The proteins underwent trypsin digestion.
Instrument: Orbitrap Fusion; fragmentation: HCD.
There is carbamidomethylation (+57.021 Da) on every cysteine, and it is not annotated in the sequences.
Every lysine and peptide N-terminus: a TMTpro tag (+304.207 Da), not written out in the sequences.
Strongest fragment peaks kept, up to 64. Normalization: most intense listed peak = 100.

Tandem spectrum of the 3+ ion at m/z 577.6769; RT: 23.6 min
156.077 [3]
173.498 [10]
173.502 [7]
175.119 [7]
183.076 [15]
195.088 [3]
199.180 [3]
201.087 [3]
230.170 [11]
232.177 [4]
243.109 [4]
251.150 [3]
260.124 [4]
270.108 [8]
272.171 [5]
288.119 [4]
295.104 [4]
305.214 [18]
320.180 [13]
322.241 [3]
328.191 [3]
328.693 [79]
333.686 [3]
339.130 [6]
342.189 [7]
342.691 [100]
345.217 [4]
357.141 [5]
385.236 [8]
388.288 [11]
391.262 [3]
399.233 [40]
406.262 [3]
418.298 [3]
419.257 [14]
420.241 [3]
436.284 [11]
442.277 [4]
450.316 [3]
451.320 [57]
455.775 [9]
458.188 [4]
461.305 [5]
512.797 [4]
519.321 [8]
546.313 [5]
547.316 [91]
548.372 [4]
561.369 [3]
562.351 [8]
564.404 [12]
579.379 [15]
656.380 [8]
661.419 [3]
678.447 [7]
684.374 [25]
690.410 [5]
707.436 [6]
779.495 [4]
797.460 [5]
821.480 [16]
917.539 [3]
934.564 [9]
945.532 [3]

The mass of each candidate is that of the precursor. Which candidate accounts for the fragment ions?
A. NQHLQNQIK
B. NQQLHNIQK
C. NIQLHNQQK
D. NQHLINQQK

NQHLINQQK, choice D.

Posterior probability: 0.99
Fragment ions:
- 243.109: internal-NQ
- 251.150: internal-HL
- 305.214: cleaved tag
- 333.686: b3-H2O 2+
- 342.691: b3 2+
- 391.262: a1
- 399.233: b4 2+
- 419.257: b1
- 451.320: y1
- 455.775: b5 2+
- 512.797: b6 2+
- 519.321: a2
- 547.316: b2
- 561.369: y2-H2O
- 562.351: y2-NH3
- 579.379: y2
- 656.380: a3
- 684.374: b3
- 690.410: y3-NH3
- 707.436: y3
- 797.460: b4
- 821.480: y4
- 917.539: y5-NH3
- 934.564: y5